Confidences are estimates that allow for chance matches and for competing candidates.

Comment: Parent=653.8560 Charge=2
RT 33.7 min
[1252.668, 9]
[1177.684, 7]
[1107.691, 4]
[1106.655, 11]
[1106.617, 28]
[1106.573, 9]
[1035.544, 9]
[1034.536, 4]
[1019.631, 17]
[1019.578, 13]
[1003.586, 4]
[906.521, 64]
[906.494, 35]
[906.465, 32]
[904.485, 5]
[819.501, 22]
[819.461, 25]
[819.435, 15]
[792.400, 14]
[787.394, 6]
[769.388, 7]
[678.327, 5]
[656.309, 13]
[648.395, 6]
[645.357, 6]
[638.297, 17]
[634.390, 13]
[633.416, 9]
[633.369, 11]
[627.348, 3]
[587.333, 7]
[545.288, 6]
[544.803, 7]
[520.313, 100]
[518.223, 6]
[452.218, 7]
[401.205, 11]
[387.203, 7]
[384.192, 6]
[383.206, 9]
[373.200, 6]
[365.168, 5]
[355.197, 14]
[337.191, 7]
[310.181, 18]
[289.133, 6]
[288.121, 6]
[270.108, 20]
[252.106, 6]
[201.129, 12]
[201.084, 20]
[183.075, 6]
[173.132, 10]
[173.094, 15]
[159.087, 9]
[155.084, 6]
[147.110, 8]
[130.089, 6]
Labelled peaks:
ion	m/z
y4	520.313
y7	906.521
y9	1106.617
y6	819.461
b2	201.084
b3-H2O	270.108
y2	310.181
a2	173.094
y8	1019.578
b6-H2O	656.309
b4	401.205
y10	1177.684
int(LSW)	387.203
y9-H2O^2	544.803
b7-H2O	769.388
b2-H2O	183.075
b3	288.121
y1-NH3	130.089
b7	787.394
Sequence: EASLSWLPIYK (prob. 0.99)
Modified residues: none | Molecular formula: C63H95N13O17 | Calculated monoisotopic mass: 1305.6969 Da | Error: +0.4 ppm | Bond coverage: 7 of 10 | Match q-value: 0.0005 | Protein's organism: Opisthorchis viverrini | Measured neutral mass: 1305.697 Da

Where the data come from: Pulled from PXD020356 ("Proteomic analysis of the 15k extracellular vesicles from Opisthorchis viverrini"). Taxonomy: Opisthorchis viverrini. The sample: material: extracellular vesicles pelleting at 15,000 g (microvesicles); extract: EV cargo (luminal) proteins. Cleavage enzyme: trypsin. The experiment used TripleTOF 6600 as its mass spectrometer.